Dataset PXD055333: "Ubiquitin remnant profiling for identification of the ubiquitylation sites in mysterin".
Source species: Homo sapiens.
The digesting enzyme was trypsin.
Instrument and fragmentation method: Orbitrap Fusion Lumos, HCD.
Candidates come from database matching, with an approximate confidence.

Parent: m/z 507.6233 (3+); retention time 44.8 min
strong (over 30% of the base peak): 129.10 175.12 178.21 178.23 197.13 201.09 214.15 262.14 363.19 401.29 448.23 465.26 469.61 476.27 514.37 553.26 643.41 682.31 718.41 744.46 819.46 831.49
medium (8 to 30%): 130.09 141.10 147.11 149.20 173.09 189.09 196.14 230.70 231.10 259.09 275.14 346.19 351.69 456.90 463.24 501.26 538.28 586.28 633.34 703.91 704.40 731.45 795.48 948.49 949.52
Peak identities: 175.12 = y1 | 401.29 = y3 | 448.23 = b3 | 514.37 = y4 | 643.41 = y5 | 744.46 = y6 | 831.49 = y7
Assignment: RYQK[GG]STELLIR
Confidence: very high, 99%
Runners-up: -
Chemical formula: C66H113N21O20
Calculated monoisotopic mass: 1519.8471 Da
Explained intensity: 29%
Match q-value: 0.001
Measured neutral mass: 1519.848 Da
Stretches of unproven order: R1-Q3